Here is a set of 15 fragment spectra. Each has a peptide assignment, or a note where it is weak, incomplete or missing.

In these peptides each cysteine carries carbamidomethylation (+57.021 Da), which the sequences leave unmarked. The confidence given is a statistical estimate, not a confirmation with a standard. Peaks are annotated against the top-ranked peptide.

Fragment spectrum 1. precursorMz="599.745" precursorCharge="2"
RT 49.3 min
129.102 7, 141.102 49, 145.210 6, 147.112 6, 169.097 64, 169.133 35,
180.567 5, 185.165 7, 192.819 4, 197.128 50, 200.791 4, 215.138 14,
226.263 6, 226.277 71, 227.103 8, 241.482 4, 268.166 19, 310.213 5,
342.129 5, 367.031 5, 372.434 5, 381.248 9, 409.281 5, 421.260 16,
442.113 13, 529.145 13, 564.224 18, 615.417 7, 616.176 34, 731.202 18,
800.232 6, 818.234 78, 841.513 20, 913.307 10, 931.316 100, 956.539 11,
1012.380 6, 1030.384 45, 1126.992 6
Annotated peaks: none
Top candidate: no peptide assigned

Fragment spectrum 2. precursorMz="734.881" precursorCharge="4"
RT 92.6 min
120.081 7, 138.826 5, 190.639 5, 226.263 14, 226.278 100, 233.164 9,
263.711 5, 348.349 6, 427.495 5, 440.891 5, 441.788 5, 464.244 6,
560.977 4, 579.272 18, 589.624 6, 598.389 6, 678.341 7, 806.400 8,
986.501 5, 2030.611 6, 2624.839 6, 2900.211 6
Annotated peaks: none
Top candidate: unknown

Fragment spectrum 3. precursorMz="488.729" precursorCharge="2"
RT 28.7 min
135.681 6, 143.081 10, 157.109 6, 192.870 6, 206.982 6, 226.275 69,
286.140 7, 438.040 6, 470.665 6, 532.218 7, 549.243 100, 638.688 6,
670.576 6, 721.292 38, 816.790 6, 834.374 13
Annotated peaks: none
Top candidate: no peptide assigned

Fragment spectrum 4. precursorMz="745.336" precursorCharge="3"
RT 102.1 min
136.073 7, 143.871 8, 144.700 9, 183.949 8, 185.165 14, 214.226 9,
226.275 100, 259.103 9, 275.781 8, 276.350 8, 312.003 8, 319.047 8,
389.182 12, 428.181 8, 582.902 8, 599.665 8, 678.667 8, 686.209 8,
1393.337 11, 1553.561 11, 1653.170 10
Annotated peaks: none
Top candidate: no reliable match

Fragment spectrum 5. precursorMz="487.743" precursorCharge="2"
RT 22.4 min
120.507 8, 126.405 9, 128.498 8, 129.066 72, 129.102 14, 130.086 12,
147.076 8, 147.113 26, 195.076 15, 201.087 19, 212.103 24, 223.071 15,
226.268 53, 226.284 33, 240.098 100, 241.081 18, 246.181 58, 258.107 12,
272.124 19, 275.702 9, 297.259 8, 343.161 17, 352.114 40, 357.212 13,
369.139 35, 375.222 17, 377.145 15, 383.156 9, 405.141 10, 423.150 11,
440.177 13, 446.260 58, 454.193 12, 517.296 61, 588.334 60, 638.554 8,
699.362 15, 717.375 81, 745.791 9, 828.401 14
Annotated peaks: {"y1": 147.113, "y2": 246.181, "y3": 375.222, "y4": 446.260, "y5": 517.296, "y6": 588.334, "y7": 717.375, "b2": 258.107, "y1-H2O": 129.102, "y1-NH3": 130.086, "y3-H2O": 357.212, "y7-H2O": 699.362, "y8-NH3": 828.401, "b2-H2O": 240.098, "b2-NH3": 241.081, "b3-H2O": 369.139, "b4-H2O": 440.177, "int. EA": 201.087, "int. EAA": 272.124, "int. EAAA": 343.161}
Top candidate: EQEAAAEVK (confidence 0.99)
Taxon: Chlamydomonas reinhardtii

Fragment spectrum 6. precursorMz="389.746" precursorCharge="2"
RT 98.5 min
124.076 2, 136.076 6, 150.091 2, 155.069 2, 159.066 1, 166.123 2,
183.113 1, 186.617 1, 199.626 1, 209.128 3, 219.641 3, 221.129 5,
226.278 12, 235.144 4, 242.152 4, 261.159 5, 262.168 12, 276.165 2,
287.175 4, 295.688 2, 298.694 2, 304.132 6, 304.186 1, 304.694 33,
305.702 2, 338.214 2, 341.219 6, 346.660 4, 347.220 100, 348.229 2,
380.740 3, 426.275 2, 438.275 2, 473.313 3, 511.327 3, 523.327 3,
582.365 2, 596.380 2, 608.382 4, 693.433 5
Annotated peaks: none
Top candidate: unidentified

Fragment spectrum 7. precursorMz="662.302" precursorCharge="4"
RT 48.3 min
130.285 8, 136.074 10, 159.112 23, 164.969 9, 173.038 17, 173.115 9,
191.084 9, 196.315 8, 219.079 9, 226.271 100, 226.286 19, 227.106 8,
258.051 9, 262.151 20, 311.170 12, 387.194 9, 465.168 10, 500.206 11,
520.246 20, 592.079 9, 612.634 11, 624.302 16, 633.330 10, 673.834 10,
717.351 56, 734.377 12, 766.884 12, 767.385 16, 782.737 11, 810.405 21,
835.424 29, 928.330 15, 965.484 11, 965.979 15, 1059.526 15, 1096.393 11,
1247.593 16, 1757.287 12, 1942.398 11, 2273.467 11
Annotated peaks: none
Top candidate: no peptide assigned

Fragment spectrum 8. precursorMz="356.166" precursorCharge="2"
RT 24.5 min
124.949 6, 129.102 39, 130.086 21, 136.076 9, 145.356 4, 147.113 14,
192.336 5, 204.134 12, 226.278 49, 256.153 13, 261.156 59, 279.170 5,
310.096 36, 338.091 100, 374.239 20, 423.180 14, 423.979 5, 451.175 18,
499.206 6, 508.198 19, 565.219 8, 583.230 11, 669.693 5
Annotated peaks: none
Top candidate: unassigned

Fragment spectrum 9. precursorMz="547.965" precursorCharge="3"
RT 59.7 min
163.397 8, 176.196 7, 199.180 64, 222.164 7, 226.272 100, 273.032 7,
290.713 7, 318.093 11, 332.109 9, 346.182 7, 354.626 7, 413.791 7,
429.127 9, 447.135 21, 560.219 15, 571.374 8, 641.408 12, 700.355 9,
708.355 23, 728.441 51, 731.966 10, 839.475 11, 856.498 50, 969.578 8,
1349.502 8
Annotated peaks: none
Top candidate: unidentified

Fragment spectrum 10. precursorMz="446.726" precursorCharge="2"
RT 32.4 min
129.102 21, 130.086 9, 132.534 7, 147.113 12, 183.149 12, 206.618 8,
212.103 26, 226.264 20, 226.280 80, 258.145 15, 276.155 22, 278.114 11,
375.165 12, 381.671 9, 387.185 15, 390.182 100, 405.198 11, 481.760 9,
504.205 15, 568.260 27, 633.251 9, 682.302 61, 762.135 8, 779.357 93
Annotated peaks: {"y1": 147.113, "y2": 276.155, "y7": 779.357, "y7 2+": 390.182, "b4": 375.165, "b5": 504.205, "y1-H2O": 129.102, "y1-NH3": 130.086, "y2-H2O": 258.145, "y7-NH3 2+": 381.671}
Top candidate: LGM(ox)GELEK (confidence 0.90)
Taxon: Chlamydomonas reinhardtii

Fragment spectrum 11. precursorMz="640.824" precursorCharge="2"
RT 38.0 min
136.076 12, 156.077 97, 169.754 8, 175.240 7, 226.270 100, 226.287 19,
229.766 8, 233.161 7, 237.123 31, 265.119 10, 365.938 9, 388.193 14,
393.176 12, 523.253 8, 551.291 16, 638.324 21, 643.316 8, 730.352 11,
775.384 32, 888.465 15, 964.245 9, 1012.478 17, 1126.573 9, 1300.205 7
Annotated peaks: none
Top candidate: no peptide assigned

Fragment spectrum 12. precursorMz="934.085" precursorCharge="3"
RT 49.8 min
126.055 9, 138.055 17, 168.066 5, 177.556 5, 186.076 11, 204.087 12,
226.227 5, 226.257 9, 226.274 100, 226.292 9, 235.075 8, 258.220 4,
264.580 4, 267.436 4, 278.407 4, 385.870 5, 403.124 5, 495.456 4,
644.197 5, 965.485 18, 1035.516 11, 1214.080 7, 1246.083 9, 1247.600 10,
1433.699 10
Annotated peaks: none
Top candidate: no reliable match

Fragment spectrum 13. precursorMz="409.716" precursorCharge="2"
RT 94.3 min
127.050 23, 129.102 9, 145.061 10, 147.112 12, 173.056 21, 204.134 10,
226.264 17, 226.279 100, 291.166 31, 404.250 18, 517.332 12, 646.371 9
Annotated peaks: {"y1": 147.112, "y4": 517.332, "y5": 646.371, "b2": 173.056, "y1-H2O": 129.102, "a2": 145.061}
Top candidate: DGEKLEK (confidence 0.80)

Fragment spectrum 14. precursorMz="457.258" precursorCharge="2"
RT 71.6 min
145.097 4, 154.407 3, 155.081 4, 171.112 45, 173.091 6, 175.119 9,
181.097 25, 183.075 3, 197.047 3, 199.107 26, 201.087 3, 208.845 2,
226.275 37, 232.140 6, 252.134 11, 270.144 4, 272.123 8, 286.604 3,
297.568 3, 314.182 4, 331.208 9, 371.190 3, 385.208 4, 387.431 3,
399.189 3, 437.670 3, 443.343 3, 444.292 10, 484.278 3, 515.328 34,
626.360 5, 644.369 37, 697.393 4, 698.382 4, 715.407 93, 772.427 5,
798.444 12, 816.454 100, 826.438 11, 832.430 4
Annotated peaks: none
Top candidate: no confident match

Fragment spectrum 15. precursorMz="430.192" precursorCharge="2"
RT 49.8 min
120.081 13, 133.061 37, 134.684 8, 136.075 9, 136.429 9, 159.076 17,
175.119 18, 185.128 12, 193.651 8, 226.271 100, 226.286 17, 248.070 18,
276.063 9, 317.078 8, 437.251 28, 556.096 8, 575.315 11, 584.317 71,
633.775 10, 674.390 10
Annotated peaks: none
Top candidate: no reliable match

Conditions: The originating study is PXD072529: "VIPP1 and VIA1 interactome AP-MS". Organisms in this study: Synechocystis sp. PCC 6803 and Chlamydomonas reinhardtii. Conditions of this sample: extract: co-immunoprecipitation eluate, in-gel trypsin digest. Enzyme used for proteolysis: trypsin. Fragmentation mode: HCD.